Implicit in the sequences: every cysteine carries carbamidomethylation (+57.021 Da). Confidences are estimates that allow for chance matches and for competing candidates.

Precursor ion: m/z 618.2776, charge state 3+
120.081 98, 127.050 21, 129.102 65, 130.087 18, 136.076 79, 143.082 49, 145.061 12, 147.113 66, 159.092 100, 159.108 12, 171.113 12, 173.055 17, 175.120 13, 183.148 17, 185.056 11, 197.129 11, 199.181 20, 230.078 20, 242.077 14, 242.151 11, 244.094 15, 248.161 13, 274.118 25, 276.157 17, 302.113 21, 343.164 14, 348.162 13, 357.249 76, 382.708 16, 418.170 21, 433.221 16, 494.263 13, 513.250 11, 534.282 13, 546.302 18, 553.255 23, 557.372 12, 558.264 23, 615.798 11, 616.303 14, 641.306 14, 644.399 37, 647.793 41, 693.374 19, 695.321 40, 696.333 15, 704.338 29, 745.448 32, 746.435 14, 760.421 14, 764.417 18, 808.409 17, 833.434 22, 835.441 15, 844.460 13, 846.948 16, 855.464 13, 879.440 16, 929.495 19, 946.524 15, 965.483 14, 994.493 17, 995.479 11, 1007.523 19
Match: GSDWLGDQDAIHYM(ox)TK [99%]
Molecular formula: C80H117N21O28S; Intensity explained: 41%; Backbone bonds with an ion: 9 of 15; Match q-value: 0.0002; Neutral mass: 1851.811 Da
Interpreted peaks:
120.081 98 unknown, 127.050 21 b2-H2O, 129.102 65 y1-H2O, 130.087 18 y1-NH3, 136.076 79 Imm-Y, 143.082 49 unknown, 145.061 12 b2, 147.113 66 y1, 159.092 100 Imm-W, 159.108 12 unknown, 171.113 12 unknown, 173.055 17 unknown, 175.120 13 unknown, 183.148 17 unknown, 185.056 11 unknown, 197.129 11 unknown, 199.181 20 unknown, 230.078 20 unknown, 242.077 14 b3-H2O, 242.151 11 unknown, 244.094 15 unknown, 248.161 13 y2, 274.118 25 unknown, 276.157 17 unknown, 302.113 21 unknown, 343.164 14 unknown, 348.162 13 y5++, 357.249 76 unknown, 382.708 16 unknown, 418.170 21 unknown, 433.221 16 unknown, 494.263 13 y4-CH4SO, 513.250 11 unknown, 534.282 13 unknown, 546.302 18 unknown, 553.255 23 y9-NH3++, 557.372 12 unknown, 558.264 23 y4, 615.798 11 y11-CH4SO++, 616.303 14 y11-CH4SO++ isotope, 641.306 14 unknown, 644.399 37 unknown, 647.793 41 y11++, 693.374 19 unknown, 695.321 40 y5, 696.333 15 unknown, 704.338 29 y12++, 745.448 32 unknown, 746.435 14 unknown, 760.421 14 unknown, 764.417 18 unknown, 808.409 17 y6, 833.434 22 unknown, 835.441 15 unknown, 844.460 13 unknown, 846.948 16 unknown, 855.464 13 unknown, 879.440 16 y7, 929.495 19 unknown, 946.524 15 unknown, 965.483 14 unknown, 994.493 17 unknown, 995.479 11 unknown, 1007.523 19 unknown

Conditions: The digest was prepared with trypsin. Instrument: Q Exactive HF.